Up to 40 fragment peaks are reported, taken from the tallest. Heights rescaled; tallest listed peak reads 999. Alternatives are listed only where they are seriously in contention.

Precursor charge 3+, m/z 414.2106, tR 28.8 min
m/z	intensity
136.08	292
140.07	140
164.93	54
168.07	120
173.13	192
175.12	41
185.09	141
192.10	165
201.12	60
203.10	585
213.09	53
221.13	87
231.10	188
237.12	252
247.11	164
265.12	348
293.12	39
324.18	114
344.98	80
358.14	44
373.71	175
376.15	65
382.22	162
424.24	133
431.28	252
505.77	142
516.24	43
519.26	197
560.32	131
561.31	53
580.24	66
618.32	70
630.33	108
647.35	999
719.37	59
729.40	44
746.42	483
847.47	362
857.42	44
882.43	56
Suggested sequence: TEYTVSEQRK (prob. 0.99)
Formula: C52H85N15O20 | Mass error: +0.4 ppm | Bond coverage: 6 of 9 | Source protein: Large ribosomal subunit protein eL6 (rpl-6, P47991) | Position in protein: 164-173 | Protein's organism: Caenorhabditis elegans | Observed mass: 1239.610 Da
What each peak is: 431.28 is y3, 560.32 is y4, 647.35 is y5, 324.18 is y5(2+), 746.42 is y6, 373.71 is y6(2+), 847.47 is y7, 424.24 is y7(2+), 505.77 is y8(2+), 231.10 is b2, 630.33 is y5-NH3, 729.40 is y6-NH3, 213.09 is b2-H2O, 376.15 is b3-H2O, 203.10 is a2, 173.13 is internal-TV-CO, 201.12 is internal-TV, 237.12 is internal-YT-CO, 247.11 is internal-YT-H2O, 265.12 is internal-YT, 293.12 is internal-EY, 136.08 is immonium Y

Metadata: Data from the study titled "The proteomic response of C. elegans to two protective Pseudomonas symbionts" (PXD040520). Derived from Caenorhabditis elegans. Sample conditions: material: whole body; genotype: wild type; treatment: Pseudomonas lurida MYb11; time: 12 h post L4 (young adult); medium: peptone-free medium plates. The protein sample was treated with trypsin for digestion. These are HCD spectra acquired on Orbitrap Fusion Lumos.